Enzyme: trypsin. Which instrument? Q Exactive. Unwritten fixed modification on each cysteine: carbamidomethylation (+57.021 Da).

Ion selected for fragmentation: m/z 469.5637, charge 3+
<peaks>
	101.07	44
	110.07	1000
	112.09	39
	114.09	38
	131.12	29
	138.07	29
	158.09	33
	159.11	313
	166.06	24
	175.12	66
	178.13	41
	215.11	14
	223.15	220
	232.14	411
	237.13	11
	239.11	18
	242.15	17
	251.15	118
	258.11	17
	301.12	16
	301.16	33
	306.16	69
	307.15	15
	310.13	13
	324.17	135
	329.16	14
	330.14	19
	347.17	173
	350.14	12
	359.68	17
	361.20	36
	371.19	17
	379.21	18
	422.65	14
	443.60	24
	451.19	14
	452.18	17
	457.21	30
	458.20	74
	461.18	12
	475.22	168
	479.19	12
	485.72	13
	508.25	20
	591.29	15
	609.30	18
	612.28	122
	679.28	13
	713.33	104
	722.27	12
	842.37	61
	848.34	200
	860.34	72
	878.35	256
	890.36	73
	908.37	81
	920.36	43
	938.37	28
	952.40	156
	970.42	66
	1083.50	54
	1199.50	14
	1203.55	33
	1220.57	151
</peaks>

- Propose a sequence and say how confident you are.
  SVHIQETHQDGR
Match probability: 0.99

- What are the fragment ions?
  110.07 immonium H
232.14 y2
159.11 a2
223.15 int HI-CO
347.17 y3
475.22 y4
1220.57 y10
324.17 b3
612.28 y5
251.15 int HI
713.33 y6
458.20 y4-NH3
306.16 b3-H2O
970.42 y8
175.12 y1
842.37 y7
101.07 immonium Q
112.09 immonium R-NH3
158.09 y1-NH3
1203.55 y10-NH3
457.21 y4-H2O
508.25 int HIQE
330.14 y3-NH3
379.21 int HIQ
239.11 int TH
371.19 int IQE
258.11 int QE
242.15 int IQ
215.11 y2-NH3
329.16 y3-H2O
485.72 y8++
237.13 int VH

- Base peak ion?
  It is immonium H at m/z 110.07: the immonium ion of histidine.

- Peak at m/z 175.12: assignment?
  The peak at m/z 175.12 is the ion y1, which here means the last residue (R), charge 1+.

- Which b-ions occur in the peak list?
  b3.

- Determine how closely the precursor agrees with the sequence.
  m/z calculated: 469.5639. Resulting error: -0.4 ppm.